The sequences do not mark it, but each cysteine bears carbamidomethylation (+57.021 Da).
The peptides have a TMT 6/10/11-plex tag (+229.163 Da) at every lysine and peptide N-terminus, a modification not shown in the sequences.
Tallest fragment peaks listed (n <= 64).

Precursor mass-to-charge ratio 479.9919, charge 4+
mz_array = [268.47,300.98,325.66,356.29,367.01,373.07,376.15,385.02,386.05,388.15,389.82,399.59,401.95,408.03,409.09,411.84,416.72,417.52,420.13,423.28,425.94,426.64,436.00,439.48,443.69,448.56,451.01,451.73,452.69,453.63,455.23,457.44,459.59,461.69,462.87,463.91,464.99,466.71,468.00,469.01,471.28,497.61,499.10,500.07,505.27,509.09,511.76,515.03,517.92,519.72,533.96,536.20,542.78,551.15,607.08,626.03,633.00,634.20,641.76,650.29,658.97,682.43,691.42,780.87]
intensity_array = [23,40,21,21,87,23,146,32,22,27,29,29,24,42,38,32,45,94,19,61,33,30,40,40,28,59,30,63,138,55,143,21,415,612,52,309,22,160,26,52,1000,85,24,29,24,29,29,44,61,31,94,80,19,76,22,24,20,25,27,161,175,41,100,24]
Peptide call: HSM(ox)SQIHSNNCK (98%)
Modified residues: oxidation on M3; Molecular formula: C72[13C]8H131N23[15N]2O25S2; Monoisotopic mass: 1915.9398 Da; Precursor mass error: -0.7 ppm; Explained intensity: 16%; Bond coverage: 6 of 11; Protein match: Ubiquitin carboxyl-terminal hydrolase 8 (UBP8, P50102); Taxon: Saccharomyces cerevisiae
Ions assigned: b1+ = 367.01, y1+ = 376.15, b7++ = 533.96, y2+ = 536.20, y3+ = 650.29, y9++ = 658.97, b10++ = 691.42

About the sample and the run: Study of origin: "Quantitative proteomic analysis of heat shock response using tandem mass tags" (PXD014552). The sample is from Saccharomyces cerevisiae. Sample details: run type: fraction series; method: TMT 2-plex, multinotch SPS-MS3, Orbitrap Fusion; fraction: fraction 18. Low-resolution MS/MS; allow 0.5 m/z on fragment masses.